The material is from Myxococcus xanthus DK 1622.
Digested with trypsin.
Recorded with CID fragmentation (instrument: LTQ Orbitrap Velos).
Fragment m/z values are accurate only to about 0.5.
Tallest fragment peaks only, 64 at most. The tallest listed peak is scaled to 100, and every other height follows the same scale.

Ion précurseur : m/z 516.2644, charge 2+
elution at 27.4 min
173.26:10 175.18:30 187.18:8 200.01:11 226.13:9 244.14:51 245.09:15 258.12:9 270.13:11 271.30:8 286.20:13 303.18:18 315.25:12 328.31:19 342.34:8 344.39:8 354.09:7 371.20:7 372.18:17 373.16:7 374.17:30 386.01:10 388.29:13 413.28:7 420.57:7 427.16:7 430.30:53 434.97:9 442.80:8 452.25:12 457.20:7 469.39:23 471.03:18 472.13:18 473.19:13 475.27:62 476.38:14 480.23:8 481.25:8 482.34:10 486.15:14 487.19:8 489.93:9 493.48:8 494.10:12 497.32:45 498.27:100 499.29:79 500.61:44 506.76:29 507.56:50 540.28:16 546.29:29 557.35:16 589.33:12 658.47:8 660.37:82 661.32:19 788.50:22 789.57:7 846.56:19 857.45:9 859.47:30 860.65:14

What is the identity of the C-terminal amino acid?
Arginine (R)

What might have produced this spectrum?
TAAQNATAQR
P(correct): 0.99

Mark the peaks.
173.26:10[n/a] 175.18:30[y1] 187.18:8[n/a] 200.01:11[n/a] 226.13:9[b3-18] 244.14:51[b3] 245.09:15[n/a] 258.12:9[n/a] 270.13:11[n/a] 271.30:8[n/a] 286.20:13[y2-17] 303.18:18[y2] 315.25:12[n/a] 328.31:19[n/a] 342.34:8[n/a] 344.39:8[n/a] 354.09:7[b4-18] 371.20:7[n/a] 372.18:17[b4] 373.16:7[n/a] 374.17:30[y3] 386.01:10[n/a] 388.29:13[n/a] 413.28:7[n/a] 420.57:7[n/a] 427.16:7[n/a] 430.30:53[y8(2+)] 434.97:9[n/a] 442.80:8[n/a] 452.25:12[n/a] 457.20:7[n/a] 469.39:23[n/a] 471.03:18[n/a] 472.13:18[n/a] 473.19:13[n/a] 475.27:62[y4] 476.38:14[y4 M+1] 480.23:8[n/a] 481.25:8[n/a] 482.34:10[n/a] 486.15:14[b5] 487.19:8[n/a] 489.93:9[n/a] 493.48:8[n/a] 494.10:12[n/a] 497.32:45[n/a] 498.27:100[n/a] 499.29:79[n/a] 500.61:44[n/a] 506.76:29[n/a] 507.56:50[prec-18(2+)] 540.28:16[b6-17] 546.29:29[y5] 557.35:16[b6] 589.33:12[n/a] 658.47:8[b7] 660.37:82[y6] 661.32:19[y6 M+1] 788.50:22[y7] 789.57:7[y7 M+1] 846.56:19[n/a] 857.45:9[b9] 859.47:30[y8] 860.65:14[y8 M+1]